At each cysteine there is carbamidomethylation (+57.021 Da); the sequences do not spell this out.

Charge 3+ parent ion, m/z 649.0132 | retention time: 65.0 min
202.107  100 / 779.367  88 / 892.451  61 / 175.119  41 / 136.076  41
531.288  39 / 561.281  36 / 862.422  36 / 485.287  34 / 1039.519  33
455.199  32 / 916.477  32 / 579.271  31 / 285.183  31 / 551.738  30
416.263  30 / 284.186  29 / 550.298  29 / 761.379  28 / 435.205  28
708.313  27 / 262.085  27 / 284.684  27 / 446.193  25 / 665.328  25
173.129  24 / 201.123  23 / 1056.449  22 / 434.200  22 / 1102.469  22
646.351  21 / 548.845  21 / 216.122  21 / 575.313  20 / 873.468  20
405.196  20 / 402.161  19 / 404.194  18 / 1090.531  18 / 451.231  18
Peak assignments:
575.31,y6
646.35,y7 +A
761.38,y8 +D
862.42,y9 +T
1090.53,y11 +EV
916.48,y18(2+)
201.12,b2 +IS
173.13,a2
Interpretation: ISDQAVIKEVTDAAGNVSK (90%)
Modified residues: none
Monoisotopic mass: 1944.0164 Da
Explained intensity: 16%
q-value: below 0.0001
Protein's organism: Ectocarpus siliculosus
Order taken from the database: D3-K8, E9-V10, A14-K19
Likely interfering peptide: RGM[Oxidation]SIM[Oxidation]NSFINDVFER, 3+, precursor 649.97. Ions: y1 175.12, y3 451.23, y4 550.30, b5 561.28, y5 665.33, b6 708.31, y6 779.37, y7 892.45, y8 1039.52

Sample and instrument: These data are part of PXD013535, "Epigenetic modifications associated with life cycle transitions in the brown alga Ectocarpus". Sampled organism(s): Ectocarpus siliculosus. Protein digestion was performed with trypsin. The instrument was Q Exactive HF-X, and the fragmentation method was HCD.